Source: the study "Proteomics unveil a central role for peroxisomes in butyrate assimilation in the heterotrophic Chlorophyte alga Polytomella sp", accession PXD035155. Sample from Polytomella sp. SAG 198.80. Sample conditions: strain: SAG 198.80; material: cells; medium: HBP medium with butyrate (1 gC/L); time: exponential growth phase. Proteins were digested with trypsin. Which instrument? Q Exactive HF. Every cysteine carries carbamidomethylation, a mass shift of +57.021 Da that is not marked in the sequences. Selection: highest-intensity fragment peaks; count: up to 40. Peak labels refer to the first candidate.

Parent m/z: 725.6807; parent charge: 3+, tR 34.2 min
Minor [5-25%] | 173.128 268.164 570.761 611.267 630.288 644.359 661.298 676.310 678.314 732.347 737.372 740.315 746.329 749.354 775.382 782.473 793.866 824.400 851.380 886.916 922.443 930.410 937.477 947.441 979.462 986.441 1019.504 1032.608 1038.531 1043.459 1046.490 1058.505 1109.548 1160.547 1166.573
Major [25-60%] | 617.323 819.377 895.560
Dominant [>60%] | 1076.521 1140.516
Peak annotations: y6 617.32 | y7 732.35 | y8 819.38 | y9 947.44 | y10 1046.49 | y11 1160.55 | y9-NH3 930.41 | b8-NH3 851.38 | a2 173.13
Ranking:
* SLGYAYVNFNVQSDPSSAQK (0.90)
Molecular formula: C96H143N25O33 | Share of listed intensity explained: 23% | Backbone bonds with an ion: 6 of 19 | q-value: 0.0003